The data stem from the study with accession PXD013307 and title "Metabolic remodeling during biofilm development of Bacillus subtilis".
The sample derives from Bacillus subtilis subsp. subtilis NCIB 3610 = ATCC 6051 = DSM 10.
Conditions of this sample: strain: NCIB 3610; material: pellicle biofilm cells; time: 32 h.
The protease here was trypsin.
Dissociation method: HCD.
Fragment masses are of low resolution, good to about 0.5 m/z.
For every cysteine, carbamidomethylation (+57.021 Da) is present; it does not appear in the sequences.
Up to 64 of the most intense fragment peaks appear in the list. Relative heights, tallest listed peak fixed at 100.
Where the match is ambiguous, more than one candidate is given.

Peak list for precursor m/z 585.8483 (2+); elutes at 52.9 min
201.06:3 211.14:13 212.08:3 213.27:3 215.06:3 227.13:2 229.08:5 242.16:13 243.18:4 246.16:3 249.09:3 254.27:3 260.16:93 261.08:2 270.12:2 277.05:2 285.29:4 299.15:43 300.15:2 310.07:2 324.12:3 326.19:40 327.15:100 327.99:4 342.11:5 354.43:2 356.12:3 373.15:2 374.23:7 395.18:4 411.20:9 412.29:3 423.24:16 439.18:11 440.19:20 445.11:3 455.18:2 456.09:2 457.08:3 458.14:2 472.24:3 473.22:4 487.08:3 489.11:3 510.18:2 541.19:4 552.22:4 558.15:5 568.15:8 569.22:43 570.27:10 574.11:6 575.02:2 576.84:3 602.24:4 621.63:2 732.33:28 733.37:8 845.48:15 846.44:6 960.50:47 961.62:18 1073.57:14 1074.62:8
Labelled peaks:
mz,ion
246.16,y2
472.24,y4
569.22,y5
732.33,y6
845.48,y7
423.24,y7^2
960.50,y8
1073.57,y9
211.14,b2
326.19,b3
439.18,b4
602.24,b5
229.08,y2-17
342.11,y3-17
411.20,a4
576.84,parent-18^2
570.27,y5 13C
733.37,y6 13C
846.44,y7 13C
961.62,y8 13C
1074.62,y9 13C
Proposed sequence: PLDIYPLLAR, probability 99%
Modifications: none | Molecular formula: C56H91N13O14 | Theoretical neutral mass: 1169.6808 Da | Precursor mass error: +1.0 ppm | Explained intensity: 44% | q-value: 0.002 | Protein match: ComE operon protein 4 (comER, P39696) | Protein's organism: Bacillus subtilis | Order taken from the database: A9-R10